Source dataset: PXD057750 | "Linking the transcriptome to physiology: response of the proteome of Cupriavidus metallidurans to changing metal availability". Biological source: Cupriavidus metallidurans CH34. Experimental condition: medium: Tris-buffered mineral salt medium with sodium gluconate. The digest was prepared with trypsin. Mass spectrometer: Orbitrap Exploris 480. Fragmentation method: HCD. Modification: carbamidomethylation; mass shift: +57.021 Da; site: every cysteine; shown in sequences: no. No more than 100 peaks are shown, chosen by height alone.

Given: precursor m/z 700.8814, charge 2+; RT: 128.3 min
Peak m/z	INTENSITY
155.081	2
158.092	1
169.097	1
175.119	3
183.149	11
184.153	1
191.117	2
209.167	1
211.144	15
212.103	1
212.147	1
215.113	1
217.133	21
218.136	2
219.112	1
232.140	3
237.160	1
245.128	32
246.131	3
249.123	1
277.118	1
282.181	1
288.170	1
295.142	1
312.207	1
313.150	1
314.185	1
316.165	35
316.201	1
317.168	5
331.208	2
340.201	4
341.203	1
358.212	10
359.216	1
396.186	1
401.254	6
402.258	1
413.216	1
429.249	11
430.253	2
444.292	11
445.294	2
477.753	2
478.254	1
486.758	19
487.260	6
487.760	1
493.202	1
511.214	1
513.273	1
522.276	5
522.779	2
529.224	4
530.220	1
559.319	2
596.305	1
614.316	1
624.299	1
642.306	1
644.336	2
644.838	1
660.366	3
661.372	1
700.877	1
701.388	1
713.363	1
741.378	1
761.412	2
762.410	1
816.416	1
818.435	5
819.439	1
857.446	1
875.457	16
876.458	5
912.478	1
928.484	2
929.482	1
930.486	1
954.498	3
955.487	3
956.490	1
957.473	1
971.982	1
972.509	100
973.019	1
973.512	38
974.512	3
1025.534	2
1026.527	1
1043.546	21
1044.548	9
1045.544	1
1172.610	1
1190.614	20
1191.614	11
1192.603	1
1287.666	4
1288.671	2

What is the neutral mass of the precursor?
The calculation (m/z − 1.00728) × 2 returns 1399.748 Da.

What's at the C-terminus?
Arginine, symbol R.

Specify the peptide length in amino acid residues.
Its length is 14 residues.

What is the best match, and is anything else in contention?
IPFAPGGTTDIVGR, near certain, 99%

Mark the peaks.
* 155.081 = int PG
* 158.092 = y1-NH3
* 169.097 = int AP
* 175.119 = y1
* 183.149 = a2
* 184.153 = a2 isotope
* 191.117 = int FA-CO
* 211.144 = b2
* 212.103 = int PGG
* 212.147 = b2 isotope
* 215.113 = y2-NH3
* 217.133 = int PF-CO
* 218.136 = int PF-CO isotope
* 219.112 = int FA
* 232.140 = y2
* 245.128 = int PF
* 246.131 = int PF isotope
* 313.150 = int PGGT
* 314.185 = y3-NH3
* 316.165 = int PFA
* 317.168 = int PFA isotope
* 331.208 = y3
* 340.201 = b3-H2O
* 341.203 = b3-H2O isotope
* 358.212 = b3
* 359.216 = b3 isotope
* 401.254 = a4
* 402.258 = a4 isotope
* 413.216 = int PFAP
* 429.249 = b4
* 430.253 = b4 isotope
* 444.292 = y4
* 445.294 = y4 isotope
* 477.753 = y10-H2O²⁺
* 478.254 = y10-H2O²⁺ isotope
* 486.758 = y10²⁺
* 487.260 = y10²⁺ isotope
* 487.760 = y10²⁺ 2nd isotope
* 513.273 = y11-H2O²⁺
* 522.276 = y11²⁺
* 522.779 = y11²⁺ isotope
* 529.224 = int PGGTTD
* 559.319 = y5
* 644.336 = y13²⁺
* 644.838 = y13²⁺ isotope
* 660.366 = y6
* 661.372 = y6 isotope
* 700.877 = parent²⁺
* 761.412 = y7
* 762.410 = y7 isotope
* 818.435 = y8
* 819.439 = y8 isotope
* 857.446 = y9-H2O
* 875.457 = y9
* 876.458 = y9 isotope
* 954.498 = y10-H2O
* 955.487 = y10-NH3
* 956.490 = y10-NH3 isotope
* 957.473 = b10
* 972.509 = y10
* 973.512 = y10 isotope
* 974.512 = y10 2nd isotope
* 1025.534 = y11-H2O
* 1043.546 = y11
* 1044.548 = y11 isotope
* 1045.544 = y11 2nd isotope
* 1172.610 = y12-H2O
* 1190.614 = y12
* 1191.614 = y12 isotope
* 1287.666 = y13
* 1288.671 = y13 isotope